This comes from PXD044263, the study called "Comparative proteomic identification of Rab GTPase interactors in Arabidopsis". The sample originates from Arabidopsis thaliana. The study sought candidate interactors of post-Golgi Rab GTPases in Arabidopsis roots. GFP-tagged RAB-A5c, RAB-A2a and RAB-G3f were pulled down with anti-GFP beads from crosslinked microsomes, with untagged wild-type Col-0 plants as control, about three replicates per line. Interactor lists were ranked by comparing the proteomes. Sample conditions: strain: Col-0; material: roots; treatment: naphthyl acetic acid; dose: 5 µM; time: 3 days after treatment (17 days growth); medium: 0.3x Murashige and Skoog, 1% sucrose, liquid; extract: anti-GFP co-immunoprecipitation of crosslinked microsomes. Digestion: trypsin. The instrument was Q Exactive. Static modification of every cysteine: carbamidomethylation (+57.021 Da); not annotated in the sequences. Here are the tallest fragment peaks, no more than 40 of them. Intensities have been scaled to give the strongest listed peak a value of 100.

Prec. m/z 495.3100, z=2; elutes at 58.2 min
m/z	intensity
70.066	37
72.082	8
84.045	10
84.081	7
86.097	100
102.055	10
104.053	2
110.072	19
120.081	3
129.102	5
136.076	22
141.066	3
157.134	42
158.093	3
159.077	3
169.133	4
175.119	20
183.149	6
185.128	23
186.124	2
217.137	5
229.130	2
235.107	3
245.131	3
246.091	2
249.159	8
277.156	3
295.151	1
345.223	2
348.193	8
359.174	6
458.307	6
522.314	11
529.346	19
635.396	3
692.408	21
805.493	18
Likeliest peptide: AILYALVAR
Match confidence: 0.99
Competing matches: none close
Modified residues: none | Molecular formula: C47H80N12O11 | Monoisotopic mass: 988.6070 Da | Error: -1.5 ppm | Protein: Vesicle-associated membrane protein 711 (VAMP711, O49377) | Position in protein: 2-10 | Measured neutral mass: 988.605 Da | Stretches of unproven order: A1-I2, V7-A8
Annotated peaks:
72.082: immonium V
86.097: immonium L/I
136.076: immonium Y
157.134: a2
158.093: y1-NH3
175.119: y1
185.128: b2
229.130: y2-NH3
235.107: int(YA)
249.159: int(LY-CO)
277.156: int(LY)
345.223: y3
348.193: int(LYA)
458.307: y4
529.346: y5
692.408: y6
805.493: y7